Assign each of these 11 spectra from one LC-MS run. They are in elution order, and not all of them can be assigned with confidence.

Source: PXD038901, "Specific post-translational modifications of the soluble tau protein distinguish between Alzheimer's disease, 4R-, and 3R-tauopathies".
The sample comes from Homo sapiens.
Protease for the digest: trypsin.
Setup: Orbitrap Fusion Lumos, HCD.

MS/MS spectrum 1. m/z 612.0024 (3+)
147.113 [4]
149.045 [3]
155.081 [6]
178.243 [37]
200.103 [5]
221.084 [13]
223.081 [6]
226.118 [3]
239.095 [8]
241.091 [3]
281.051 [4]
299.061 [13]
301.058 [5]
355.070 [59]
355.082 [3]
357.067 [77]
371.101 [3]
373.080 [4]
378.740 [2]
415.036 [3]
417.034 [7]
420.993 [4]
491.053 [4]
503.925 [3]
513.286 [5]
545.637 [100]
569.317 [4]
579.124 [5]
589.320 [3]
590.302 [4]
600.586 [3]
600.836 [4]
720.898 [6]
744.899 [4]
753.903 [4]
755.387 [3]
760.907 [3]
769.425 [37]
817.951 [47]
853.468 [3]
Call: GAAPPGQKGQAN[+0.9840]ATRIPAK
Reliability: 45%
Close rivals: GAAPPGQ[+0.9840]KGQANATRIPAK [20%]; GAAPPGQKGQ[+0.9840]ANATRIPAK [20%]
Peak labels, assuming the first: 147.11 [y1], 378.74 [y7^2], 720.90 [y14^2], 769.43 [y15^2], 817.95 [y16^2], 545.64 [y16^3], 853.47 [y17^2], 569.32 [y17^3], 200.10 [b3], 760.91 [y15-NH3^2]

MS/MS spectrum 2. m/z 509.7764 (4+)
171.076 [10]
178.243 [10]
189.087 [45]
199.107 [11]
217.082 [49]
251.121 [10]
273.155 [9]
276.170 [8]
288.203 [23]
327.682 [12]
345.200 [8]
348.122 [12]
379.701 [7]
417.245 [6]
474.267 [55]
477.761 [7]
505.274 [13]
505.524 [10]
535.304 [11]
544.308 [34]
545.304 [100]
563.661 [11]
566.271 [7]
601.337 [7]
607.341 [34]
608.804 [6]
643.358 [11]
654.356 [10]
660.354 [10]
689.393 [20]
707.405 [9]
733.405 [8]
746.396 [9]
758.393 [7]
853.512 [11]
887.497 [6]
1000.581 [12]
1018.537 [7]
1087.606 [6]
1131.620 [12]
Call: unassigned

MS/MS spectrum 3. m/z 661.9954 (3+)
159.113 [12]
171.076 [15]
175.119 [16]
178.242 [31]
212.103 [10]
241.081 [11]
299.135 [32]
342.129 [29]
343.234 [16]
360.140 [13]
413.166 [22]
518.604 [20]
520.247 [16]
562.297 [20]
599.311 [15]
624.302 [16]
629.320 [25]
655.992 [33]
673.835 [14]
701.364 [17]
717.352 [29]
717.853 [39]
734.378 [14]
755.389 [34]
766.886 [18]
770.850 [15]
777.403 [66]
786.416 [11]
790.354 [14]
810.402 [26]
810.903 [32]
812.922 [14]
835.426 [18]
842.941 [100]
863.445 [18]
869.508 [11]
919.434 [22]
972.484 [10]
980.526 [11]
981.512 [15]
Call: unidentified

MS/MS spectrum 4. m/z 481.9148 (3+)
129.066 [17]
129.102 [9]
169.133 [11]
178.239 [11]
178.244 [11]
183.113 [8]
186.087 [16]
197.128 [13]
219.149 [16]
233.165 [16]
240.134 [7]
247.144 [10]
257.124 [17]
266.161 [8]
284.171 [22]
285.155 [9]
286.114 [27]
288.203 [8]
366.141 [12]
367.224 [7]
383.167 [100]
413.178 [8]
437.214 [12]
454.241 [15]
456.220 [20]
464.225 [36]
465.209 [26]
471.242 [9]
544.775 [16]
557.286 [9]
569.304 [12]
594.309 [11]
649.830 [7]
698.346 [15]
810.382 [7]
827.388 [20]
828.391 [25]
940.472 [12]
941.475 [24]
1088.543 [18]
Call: ANAVNVR[+10.0083]HDQSGR[+10.0083]
Reliability: 50%
Close rivals: nothing close
Peak labels: 1088.54 [y9], 544.78 [y9^2], 594.31 [y10^2], 186.09 [b2], 257.12 [b3], 569.30 [b6]

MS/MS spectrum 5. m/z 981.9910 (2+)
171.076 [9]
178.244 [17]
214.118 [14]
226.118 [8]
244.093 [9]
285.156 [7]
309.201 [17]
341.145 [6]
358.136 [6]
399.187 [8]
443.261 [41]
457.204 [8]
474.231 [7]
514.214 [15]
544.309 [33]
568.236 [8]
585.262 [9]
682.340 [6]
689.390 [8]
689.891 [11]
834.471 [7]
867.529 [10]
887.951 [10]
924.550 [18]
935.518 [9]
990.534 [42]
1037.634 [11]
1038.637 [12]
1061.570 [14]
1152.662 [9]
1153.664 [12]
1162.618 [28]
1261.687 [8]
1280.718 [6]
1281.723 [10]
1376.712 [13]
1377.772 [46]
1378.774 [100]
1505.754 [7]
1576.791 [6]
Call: STPTAEDVTAPLVDEGAPGK[+8.0142]
Reliability: 90%
Close rivals: nothing close
Peak labels: 309.20 [y3], 990.53 [y10], 1061.57 [y11], 1162.62 [y12], 1261.69 [y13], 1376.71 [y14], 1505.75 [y15], 1576.79 [y16], 887.95 [y18^2], 171.08 [b2-H2O], 226.12 [int(GAP)], 399.19 [int(PTAE)], 514.21 [int(PTAED)]

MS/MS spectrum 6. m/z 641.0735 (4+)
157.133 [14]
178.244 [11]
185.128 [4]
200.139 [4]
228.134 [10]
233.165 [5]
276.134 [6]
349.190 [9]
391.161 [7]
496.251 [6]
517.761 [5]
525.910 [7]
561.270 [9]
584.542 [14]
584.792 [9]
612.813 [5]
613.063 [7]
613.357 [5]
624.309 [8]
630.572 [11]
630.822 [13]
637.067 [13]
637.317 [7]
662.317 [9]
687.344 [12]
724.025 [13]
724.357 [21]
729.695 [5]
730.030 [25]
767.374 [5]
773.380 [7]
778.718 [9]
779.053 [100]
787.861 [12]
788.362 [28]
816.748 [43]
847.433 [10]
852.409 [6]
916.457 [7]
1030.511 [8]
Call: [+43.0058]-ALFQDIKKPAEDEWGKTPDAMK
Reliability: 30%
Close rivals: nothing close
Peak labels: 349.19 [y3], 561.27 [y5], 662.32 [y6], 847.43 [y8], 787.86 [y14^2], 729.70 [y19^3], 778.72 [y20^3], 228.13 [b2], 773.38 [y7-NH3], 200.14 [a2]

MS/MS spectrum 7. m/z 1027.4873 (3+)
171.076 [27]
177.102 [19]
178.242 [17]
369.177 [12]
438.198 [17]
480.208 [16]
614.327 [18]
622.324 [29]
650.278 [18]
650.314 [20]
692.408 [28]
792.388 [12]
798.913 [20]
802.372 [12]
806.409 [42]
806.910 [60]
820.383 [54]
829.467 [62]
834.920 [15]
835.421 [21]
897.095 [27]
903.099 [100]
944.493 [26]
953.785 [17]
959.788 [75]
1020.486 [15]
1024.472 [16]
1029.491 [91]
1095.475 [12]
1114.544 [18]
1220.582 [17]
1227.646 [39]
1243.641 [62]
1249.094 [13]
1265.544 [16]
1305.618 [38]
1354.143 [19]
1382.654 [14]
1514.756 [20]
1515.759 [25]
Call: GFP[+15.9949]GPP[+15.9949]GPDGLP[+15.9949]GSMGPP[+15.9949]GTP[+15.9949]SVDHGFLVTR
Reliability: 35%
Close rivals: nothing close
Peak labels: 692.41 [y6], 829.47 [y7], 944.49 [y8], 1243.64 [y11], 622.32 [y11^2], 1514.76 [y14], 806.41 [y15^2], 834.92 [y16^2], 1024.47 [b11], 1020.49 [y20-NH3^2], 177.10 [a2], 369.18 [int(PP[+15.9949]GT)], 438.20 [int(P[+15.9949]GPP[+15.9949]G)], 480.21 [int(PP[+15.9949]GPD)], 806.91 [y15^2 iso1], 835.42 [y16^2 iso1], 1515.76 [y14 iso1]

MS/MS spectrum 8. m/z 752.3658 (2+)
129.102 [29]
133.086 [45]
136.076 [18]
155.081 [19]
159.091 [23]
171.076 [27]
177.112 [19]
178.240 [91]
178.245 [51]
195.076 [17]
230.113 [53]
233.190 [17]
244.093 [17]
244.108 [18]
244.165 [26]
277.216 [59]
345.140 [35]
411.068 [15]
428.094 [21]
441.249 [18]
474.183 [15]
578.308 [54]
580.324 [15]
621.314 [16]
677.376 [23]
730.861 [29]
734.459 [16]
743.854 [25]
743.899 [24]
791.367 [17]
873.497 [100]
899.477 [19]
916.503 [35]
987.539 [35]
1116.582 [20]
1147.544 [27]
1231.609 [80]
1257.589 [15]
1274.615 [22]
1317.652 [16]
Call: unassigned

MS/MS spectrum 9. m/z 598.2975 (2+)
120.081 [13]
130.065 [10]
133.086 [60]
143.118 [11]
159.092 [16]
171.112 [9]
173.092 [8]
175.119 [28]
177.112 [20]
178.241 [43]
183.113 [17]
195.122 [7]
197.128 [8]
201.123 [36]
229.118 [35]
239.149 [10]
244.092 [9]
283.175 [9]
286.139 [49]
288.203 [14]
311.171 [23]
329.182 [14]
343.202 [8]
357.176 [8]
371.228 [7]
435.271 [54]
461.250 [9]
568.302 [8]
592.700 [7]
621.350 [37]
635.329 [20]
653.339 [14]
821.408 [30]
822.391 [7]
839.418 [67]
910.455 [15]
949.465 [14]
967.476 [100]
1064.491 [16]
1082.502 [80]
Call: LDGAW[+31.9898]WFLR
Reliability: 55%
Close rivals: LDGAWW[+31.9898]FLR [30%]
Peak labels, assuming the first: 175.12 [y1], 288.20 [y2], 435.27 [y3], 621.35 [y4], 839.42 [y5], 910.46 [y6], 967.48 [y7], 1082.50 [y8], 229.12 [b2], 286.14 [b3], 357.18 [b4], 822.39 [y5-NH3], 1064.49 [y8-H2O], 201.12 [a2], 329.18 [a4], 244.09 [int(DGA)], 120.08 [imm F], 159.09 [imm W]

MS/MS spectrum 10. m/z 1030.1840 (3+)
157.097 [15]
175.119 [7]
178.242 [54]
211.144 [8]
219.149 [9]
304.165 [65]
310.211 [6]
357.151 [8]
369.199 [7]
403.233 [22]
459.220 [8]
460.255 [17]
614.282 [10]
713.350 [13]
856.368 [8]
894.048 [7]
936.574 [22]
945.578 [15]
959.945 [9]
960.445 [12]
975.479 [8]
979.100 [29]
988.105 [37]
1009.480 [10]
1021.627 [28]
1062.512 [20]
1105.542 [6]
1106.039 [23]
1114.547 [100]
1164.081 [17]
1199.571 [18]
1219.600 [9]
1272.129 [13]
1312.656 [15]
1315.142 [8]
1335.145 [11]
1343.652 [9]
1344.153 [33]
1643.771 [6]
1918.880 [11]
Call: [+43.0058]-IFVGSSQVPIVFENTDLHSYVVMNHGR
Reliability: 90%
Close rivals: nothing close
Peak labels: 175.12 [y1], 369.20 [y3], 614.28 [y5], 713.35 [y6], 975.48 [y8], 1062.51 [y9], 1199.57 [y10], 1312.66 [y11], 1918.88 [y16], 959.95 [y16^2], 1009.48 [y17^2], 1114.55 [y19^2], 1164.08 [y20^2], 1315.14 [y23^2], 1343.65 [y24^2], 157.10 [b1], 304.17 [b2], 403.23 [b3], 460.26 [b4], 1105.54 [y19-H2O^2], 1106.04 [y19-NH3^2], 1219.60 [y21-NH3^2], 1335.15 [y24-NH3^2], 211.14 [int(PI)], 310.21 [int(VPI)], 960.45 [y16^2 iso1]

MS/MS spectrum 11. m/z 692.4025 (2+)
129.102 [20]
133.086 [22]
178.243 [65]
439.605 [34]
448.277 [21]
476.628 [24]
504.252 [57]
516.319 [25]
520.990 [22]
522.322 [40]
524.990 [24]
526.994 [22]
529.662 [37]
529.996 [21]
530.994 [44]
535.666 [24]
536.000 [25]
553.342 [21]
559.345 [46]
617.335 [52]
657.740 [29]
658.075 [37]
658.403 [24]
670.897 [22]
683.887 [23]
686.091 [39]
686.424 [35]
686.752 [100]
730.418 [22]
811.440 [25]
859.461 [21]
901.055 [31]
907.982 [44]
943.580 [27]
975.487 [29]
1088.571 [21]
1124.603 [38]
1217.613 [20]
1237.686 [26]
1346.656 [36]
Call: unknown